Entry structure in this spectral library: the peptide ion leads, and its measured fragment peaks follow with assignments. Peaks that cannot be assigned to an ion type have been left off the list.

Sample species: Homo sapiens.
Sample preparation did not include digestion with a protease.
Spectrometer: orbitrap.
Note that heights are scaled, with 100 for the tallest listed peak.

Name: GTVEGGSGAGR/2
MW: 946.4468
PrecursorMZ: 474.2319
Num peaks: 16
72.082 59 V immonium
74.061 12 T immonium
141.066 4 b_2-H2O
159.077 14 b_2
175.119 5 y_1
201.124 11 int TV
229.119 14 int VE
232.141 4 y_2
240.135 31 b_3-H2O
258.146 5 b_3
447.231 8 y_5
504.255 19 y_6
561.275 100 y_7
672.307 13 y_8-H2O
690.319 74 y_8
789.381 13 y_9
Conf.: 99%

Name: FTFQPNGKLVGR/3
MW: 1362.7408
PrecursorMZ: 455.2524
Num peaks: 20
101.071 6 Q immonium
120.081 70 F immonium
175.120 3 y_1
212.102 2 int PN
221.129 24 a_2
231.114 4 b_2-H2O
232.141 3 y_2
249.124 8 b_2
276.134 9 int FQ
331.210 4 y_3
412.245 4 y_8-NH3++
444.295 8 y_4
476.274 15 y_9-NH3++
595.317 2 b_11++
629.411 7 y_6
743.453 9 y_7
823.478 4 y_8-NH3
840.506 100 y_8
1115.636 5 y_10
1216.687 7 y_11
Conf.: 90%

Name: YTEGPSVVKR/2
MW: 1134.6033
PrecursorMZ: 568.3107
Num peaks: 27
84.045 2 E-H2O immonium
84.082 2 K-NH3 immonium
102.056 4 E immonium
136.076 39 Y immonium
175.119 15 y_1
187.071 2 int EG
203.104 3 int TE-CO
213.087 2 int TE-H2O
231.099 4 int TE
237.124 35 a_2
247.108 22 b_2-H2O
265.119 17 b_2
288.120 3 int TEG
303.215 4 y_2
376.153 7 b_3-H2O
385.255 2 y_3-NH3
402.283 7 y_3
451.186 2 b_4
501.352 3 y_4
588.383 6 y_5
685.437 44 y_6
742.454 100 y_7
853.492 32 y_8-H2O
871.503 79 y_8
954.547 3 y_9-H2O
972.549 47 y_9
1135.614 60 p
Conf.: 99%